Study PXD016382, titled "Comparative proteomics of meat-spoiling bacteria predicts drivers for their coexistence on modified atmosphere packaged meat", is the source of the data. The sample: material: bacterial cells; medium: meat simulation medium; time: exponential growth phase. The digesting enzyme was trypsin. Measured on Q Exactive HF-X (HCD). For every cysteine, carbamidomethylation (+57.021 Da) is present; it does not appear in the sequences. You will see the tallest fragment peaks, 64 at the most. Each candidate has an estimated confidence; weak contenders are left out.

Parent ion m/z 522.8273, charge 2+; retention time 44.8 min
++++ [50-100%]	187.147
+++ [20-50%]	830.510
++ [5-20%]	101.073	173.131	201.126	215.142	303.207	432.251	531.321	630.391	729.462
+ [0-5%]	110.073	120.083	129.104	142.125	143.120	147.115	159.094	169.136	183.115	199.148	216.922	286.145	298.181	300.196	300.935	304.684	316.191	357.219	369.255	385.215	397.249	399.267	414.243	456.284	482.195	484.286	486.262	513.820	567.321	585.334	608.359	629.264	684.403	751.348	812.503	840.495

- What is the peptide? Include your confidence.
  TITVVVEGVK - 99%

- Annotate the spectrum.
  y1-H2O 129.104
y1 147.115
int TV-CO 173.131
int TV-H2O 183.115
a2 187.147
int VV 199.148
int TV 201.126
b2 215.142
int VEG 286.145
b3-H2O 298.181
int TVV 300.196
y3 303.207
b3 316.191
int VVEG 385.215
b4-H2O 397.249
int TVVV 399.267
y4-H2O 414.243
y4 432.251
parent-H2O²⁺ 513.820
y5 531.321
y6 630.391
y7 729.462
y8-H2O 812.503
y8 830.510

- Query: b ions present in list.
  b2 and b3.

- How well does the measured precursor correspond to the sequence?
  The calculated m/z equals 522.8186; accordingly, the error equals +16.6 ppm.